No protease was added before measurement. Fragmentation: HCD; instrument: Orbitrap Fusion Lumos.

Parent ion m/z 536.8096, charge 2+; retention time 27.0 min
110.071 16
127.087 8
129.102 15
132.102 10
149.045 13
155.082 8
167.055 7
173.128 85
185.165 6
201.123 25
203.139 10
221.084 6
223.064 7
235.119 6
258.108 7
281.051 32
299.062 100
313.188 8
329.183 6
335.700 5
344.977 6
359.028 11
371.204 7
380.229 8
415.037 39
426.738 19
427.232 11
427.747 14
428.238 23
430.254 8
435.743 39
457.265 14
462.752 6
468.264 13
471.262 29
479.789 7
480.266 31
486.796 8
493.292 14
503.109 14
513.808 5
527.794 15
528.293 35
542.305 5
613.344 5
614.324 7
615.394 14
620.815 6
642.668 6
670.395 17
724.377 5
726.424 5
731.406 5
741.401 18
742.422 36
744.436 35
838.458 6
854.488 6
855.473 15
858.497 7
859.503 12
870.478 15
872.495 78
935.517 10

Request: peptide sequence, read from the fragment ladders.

Given a precursor m/z of 536.8096 and a charge of 2+, the neutral mass equals 1071.605 Da.

The y-ion series, read from the C-terminus, with a start of 19.018 (water plus a proton):
y1 132.102: +113.084 = L/I
y2 203.139: +71.037 = A
y 615.394: +412.255 = a gap (residues unknown)
y 744.436: +129.042 = E
y 872.495: +128.059 = Q
End of the y ladder to MH+: 200.12 = a gap that may be L/I + S, or T + V (this step gives no order)

b series read N-terminus first; origin at a proton (1.007):
b2 201.123: +200.116 = a gap that may be L/I + S, or T + V (this step gives no order)
b3 329.183: +128.060 = Q
b5 614.324: +285.141 = a gap that may be E + R, or V + W (this step gives no order)
b6 742.422: +128.098 = K
b7 870.478: +128.056 = Q
Remaining mass between the last b ion and MH+ - H2O: 184.12 = a gap that may be A + L/I (this step gives no order)

Between the cleavages of b 614.324 and y 615.394, by the precursor mass: 156.10 = R

From these steps alone: (200.116 Da)QERKQAL. I and L are not distinguished.

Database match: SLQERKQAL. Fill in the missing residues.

200.116: SL, 200.116 by calculation
Whole peptide: calculated 1071.604 Da, measured 1071.605.

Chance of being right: 99%
What each peak is: 132.102: y1; 173.128: a2; 201.123: b2; 203.139: y2; 258.108: internal QE; 313.188: y3-H2O; 329.183: b3; 426.738: b7-H2O 2+; 427.232: b7-NH3 2+; 427.747: y7-H2O 2+; 428.238: y7-NH3 2+; 435.743: b7 2+; 462.752: b8-NH3 2+; 471.262: b8 2+; 493.292: y8 2+; 528.293: prec-NH3 2+; 542.305: internal QERK; 614.324: b5; 615.394: y5; 726.424: y6-H2O; 742.422: b6; 744.436: y6; 854.488: y7-H2O; 855.473: y7-NH3; 870.478: b7; 872.495: y7